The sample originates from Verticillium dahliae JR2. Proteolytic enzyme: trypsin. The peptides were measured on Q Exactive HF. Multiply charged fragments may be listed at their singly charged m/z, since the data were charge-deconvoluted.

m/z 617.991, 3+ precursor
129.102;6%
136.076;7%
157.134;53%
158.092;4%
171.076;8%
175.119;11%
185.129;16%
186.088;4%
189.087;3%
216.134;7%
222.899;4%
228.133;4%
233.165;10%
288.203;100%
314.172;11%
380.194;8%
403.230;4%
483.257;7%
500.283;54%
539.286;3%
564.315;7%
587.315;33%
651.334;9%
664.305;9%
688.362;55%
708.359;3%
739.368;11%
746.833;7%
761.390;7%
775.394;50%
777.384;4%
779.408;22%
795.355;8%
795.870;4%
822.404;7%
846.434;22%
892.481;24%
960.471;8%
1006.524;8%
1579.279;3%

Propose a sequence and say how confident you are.
AIELHSQLNASTSPDLR
Posterior probability: 99%
Close rivals: n/a

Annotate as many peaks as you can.
288.203 is y2, 688.362 is y6, 500.283 is y4, 157.134 is a2, 775.394 is y7, 587.315 is y5, 892.481 is b8, 779.408 is b7, 846.434 is y8, 185.129 is b2, 175.119 is y1, 314.172 is b3, 171.076 is ST-H2O internal, 380.194 is ELH internal, 1006.524 is b9, 960.471 is y9, 483.257 is y4-NH3, 761.390 is b7-H2O, 564.315 is b5, 403.230 is y3, 228.133 is LN internal, 158.092 is y1-NH3, 186.088 is NA internal, 539.286 is b10(2+), 189.087 is ST internal

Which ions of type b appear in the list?
b2, b3, b5, b7, b8, b9 and b10.